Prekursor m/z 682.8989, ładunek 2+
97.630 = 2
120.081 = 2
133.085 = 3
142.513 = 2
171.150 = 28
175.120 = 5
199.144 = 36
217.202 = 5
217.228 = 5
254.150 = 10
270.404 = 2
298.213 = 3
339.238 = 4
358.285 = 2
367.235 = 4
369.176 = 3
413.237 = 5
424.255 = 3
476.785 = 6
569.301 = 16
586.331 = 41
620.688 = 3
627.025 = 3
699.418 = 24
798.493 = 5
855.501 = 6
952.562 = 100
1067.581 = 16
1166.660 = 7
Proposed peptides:
- VVVDPGVIPINSR, probability 99%
Modifications: none
Molecular formula: C61H105N17O18
Theoretical neutral mass: 1363.7823 Da
Intensity explained: 90%
Source protein: Disco-interacting protein 2 homolog B (DIP2B, Q9P265)
Protein positions: 1538-1550
Species: Homo sapiens
Observed mass: 1363.783 Da
Marked peaks:
ion	m/z
a2	171.150
y1	175.120
b2	199.144
int PGV	254.150
b3	298.213
int PGVI	367.235
int VDPG	369.176
b4	413.237
y9^2+	476.785
y5-NH3	569.301
y5	586.331
y6	699.418
y7	798.493
y8	855.501
y9	952.562
y10	1067.581
y11	1166.660

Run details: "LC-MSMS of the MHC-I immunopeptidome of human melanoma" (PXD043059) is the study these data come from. Sample origin: Homo sapiens. Conditions of this sample: extract: MHC class I immunoprecipitated peptides. There was no protease digestion in this experiment. Measured on orbitrap.